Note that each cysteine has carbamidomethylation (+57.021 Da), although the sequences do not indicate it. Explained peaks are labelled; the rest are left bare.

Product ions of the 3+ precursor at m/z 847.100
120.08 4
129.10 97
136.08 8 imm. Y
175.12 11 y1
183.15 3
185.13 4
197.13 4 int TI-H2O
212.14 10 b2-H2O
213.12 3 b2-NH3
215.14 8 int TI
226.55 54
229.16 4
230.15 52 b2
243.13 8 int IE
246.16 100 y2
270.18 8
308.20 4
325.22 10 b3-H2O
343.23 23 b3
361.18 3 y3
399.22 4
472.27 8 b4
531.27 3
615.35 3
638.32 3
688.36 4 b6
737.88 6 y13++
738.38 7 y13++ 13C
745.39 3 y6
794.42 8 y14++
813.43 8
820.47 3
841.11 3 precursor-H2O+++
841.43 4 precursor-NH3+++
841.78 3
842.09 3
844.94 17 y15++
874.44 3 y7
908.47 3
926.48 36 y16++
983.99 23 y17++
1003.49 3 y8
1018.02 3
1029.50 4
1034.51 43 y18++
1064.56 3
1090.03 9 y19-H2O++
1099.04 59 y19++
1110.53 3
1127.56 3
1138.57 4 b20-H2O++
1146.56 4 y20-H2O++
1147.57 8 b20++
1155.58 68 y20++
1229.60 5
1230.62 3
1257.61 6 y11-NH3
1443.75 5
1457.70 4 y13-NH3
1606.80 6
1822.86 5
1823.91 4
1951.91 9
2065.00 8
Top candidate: TKIETDYTISIGTIEERVEDAR
Assignment confidence: 0.99
Other contenders: -
Modifications: none
Molecular formula: C108H179N29O41
Theoretical neutral mass: 2538.2813 Da
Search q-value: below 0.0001
Measured neutral mass: 2538.278 Da

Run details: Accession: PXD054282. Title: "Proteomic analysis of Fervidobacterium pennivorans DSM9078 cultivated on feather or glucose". Sample: Fervidobacterium pennivorans DSM 9078. Experimental condition: strain: DSM 9078; genome: CP003260. Protease: trypsin. Spectra from Orbitrap Exploris 480.